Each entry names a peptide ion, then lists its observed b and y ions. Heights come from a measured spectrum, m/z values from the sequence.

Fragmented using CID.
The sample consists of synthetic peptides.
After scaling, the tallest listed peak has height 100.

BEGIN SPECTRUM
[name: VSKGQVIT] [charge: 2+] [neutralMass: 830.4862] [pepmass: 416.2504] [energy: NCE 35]
MZ	rel. int.	Ion
120.066	9	y1
187.108	7	b2
233.150	13	y2
300.179	5	b6(2+)
315.203	10	b3
332.218	5	y3
356.721	100	b7(2+)
366.716	2	y7(2+)
372.224	5	b4
460.277	2	y4
500.283	15	b5
517.298	2	y5
599.351	36	b6
645.393	13	y6
712.435	77	b7
732.425	9	y7
END SPECTRUM

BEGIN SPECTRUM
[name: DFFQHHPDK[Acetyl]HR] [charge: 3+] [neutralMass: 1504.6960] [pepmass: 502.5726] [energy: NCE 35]
MZ	rel. int.	Ion
175.119	7	y1
241.645	2	y3(2+)
263.103	8	b2
312.178	2	y2
347.685	37	y5(2+)
406.677	2	b6(2+)
410.171	2	b3
416.215	8	y6(2+)
482.283	10	y3
484.744	27	y7(2+)
512.717	2	b8(2+)
548.773	9	y8(2+)
597.310	4	y4
597.770	2	b9(2+)
622.308	100	y9(2+)
666.299	11	b10(2+)
675.289	3	b5
694.363	17	y5
695.842	6	y10(2+)
812.347	10	b6
831.422	4	y6
END SPECTRUM

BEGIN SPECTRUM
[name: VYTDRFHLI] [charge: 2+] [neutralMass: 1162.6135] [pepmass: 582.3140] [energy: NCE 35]
MZ	rel. int.	Ion
245.186	5	y2
263.139	6	b2
364.187	3	b3
382.245	3	y3
400.724	1	y6(2+)
451.248	18	y7(2+)
460.225	37	b7(2+)
479.214	2	b4
516.767	100	b8(2+)
529.313	3	y4
532.780	13	y8(2+)
635.315	2	b5
685.414	6	y5
782.383	5	b6
800.441	3	y6
901.489	15	y7
919.442	19	b7
1032.526	2	b8
END SPECTRUM

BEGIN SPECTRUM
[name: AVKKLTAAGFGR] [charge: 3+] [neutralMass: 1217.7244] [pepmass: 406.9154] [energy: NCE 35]
MZ	rel. int.	Ion
171.113	16	b2
175.119	1	y1
190.108	2	y3(2+)
218.619	2	y4(2+)
232.140	12	y2
254.137	8	y5(2+)
270.697	1	b5(2+)
289.656	4	y6(2+)
299.208	2	b3
321.221	6	b6(2+)
340.180	2	y7(2+)
356.739	10	b7(2+)
379.209	25	y3
392.258	22	b8(2+)
396.722	1	y8(2+)
420.769	2	b9(2+)
427.303	2	b4
436.230	91	y4
460.769	16	y9(2+)
494.303	3	b10(2+)
507.267	56	y5
522.814	3	b11(2+)
524.817	100	y10(2+)
540.387	6	b5
574.351	4	y11(2+)
578.305	20	y6
641.434	7	b6
679.352	4	y7
712.472	6	b7
783.509	1	b8
792.436	6	y8
920.531	2	y9
END SPECTRUM

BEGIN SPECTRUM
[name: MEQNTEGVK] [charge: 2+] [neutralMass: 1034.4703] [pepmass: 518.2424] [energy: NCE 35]
MZ	rel. int.	Ion
147.113	3	y1
246.181	4	y2
261.090	44	b2
303.203	21	y3
388.201	12	y7(2+)
389.149	17	b3
432.245	18	y4
452.722	6	y8(2+)
503.192	5	b4
533.293	4	y5
647.336	28	y6
775.394	100	y7
790.304	1	b7
889.372	6	b8
904.437	16	y8
END SPECTRUM